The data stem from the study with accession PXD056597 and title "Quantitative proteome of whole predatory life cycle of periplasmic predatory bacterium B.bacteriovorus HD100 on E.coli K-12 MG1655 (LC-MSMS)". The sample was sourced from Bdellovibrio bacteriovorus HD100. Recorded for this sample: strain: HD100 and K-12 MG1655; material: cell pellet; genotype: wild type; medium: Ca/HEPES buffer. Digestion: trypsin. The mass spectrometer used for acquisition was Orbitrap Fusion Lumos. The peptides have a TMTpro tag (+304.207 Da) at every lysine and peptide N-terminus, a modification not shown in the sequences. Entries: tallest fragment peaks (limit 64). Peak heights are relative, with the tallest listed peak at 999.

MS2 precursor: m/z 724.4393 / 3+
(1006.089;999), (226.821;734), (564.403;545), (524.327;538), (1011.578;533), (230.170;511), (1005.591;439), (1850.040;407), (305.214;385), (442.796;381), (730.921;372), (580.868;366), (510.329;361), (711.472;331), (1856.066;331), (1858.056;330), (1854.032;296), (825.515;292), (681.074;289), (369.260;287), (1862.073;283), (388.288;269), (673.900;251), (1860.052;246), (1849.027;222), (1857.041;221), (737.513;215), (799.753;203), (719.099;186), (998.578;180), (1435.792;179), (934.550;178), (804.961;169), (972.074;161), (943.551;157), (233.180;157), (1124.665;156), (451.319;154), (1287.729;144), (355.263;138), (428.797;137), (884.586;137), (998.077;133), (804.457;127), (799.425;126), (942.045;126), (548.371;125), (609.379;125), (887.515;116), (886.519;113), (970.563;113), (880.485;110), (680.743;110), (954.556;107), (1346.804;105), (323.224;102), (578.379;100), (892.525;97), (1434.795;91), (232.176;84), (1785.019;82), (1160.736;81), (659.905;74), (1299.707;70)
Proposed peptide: KFYLGENFKL (confidence 99%)
Formula: C86[13C]21H166N16[15N]6O24; Mass error: -0.5 ppm; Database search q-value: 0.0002; Protein: ABC-type nitrate transporter, ATPase component (nrtD, Q6MPL0); Order taken from the database: K9-L10
Peak identities:
564.40 y2
711.47 y3
825.52 y4
954.56 y5
1011.58 y6
1124.67 y7
1287.73 y8
1434.80 y9
737.51 b1
369.26 b1^2+
884.59 b2
442.80 b2^2+
524.33 b3^2+
1160.74 b4
580.87 b4^2+
609.38 b5^2+
1346.80 b6
673.90 b6^2+
730.92 b7^2+
804.46 b8^2+
305.21 tag ion
804.96 b8^2+ isotope